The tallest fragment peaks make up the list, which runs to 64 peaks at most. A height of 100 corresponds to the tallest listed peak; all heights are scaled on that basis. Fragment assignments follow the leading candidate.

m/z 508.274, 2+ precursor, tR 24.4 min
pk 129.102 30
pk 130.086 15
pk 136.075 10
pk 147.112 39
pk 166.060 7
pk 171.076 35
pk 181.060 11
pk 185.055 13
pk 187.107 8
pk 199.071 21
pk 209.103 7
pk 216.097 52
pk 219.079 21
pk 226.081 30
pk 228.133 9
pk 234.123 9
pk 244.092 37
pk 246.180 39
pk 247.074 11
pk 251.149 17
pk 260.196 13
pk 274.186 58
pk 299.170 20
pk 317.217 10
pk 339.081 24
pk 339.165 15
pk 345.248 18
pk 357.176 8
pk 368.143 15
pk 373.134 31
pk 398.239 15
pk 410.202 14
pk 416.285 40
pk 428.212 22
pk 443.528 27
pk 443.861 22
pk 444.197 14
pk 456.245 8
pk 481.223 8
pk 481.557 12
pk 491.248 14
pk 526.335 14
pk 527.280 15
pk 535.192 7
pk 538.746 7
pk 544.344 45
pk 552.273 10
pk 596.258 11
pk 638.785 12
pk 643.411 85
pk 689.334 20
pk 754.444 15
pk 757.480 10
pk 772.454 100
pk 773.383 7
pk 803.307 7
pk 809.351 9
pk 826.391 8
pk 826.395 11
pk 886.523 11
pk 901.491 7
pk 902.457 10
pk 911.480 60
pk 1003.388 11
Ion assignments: {"y1 +K": 147.112, "y2 +V": 246.180, "y3 +V": 345.248, "y4 +A": 416.285, "y5 +Q": 544.344, "y6 +V": 643.411, "y7 +E": 772.454, "y8 +E": 901.491, "b2 +NE": 244.092, "b3 +E": 373.134, "y1-H2O": 129.102, "y1-NH3": 130.086, "y7-H2O": 754.444, "b2-H2O": 226.081, "a2": 216.097, "int(VQ)": 228.133, "int(VQA)": 299.170, "int(EVQ-H2O)": 339.165, "int(EVQ)": 357.176, "int(VQAV)": 398.239, "int(EVQA)": 428.212}
Peptide matches:
- NEEVQAVVK: confident
Mods: none; Elemental formula: C43H74N12O16; Share of listed intensity explained: 51%; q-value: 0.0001; Observed mass: 1014.533 Da

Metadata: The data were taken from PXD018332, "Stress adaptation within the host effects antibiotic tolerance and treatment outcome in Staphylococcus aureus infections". The analysed material came from Staphylococcus aureus. The sample: extract: insoluble protein fraction, trypsin digest. Digestion: trypsin. The instrument in this experiment was Q Exactive.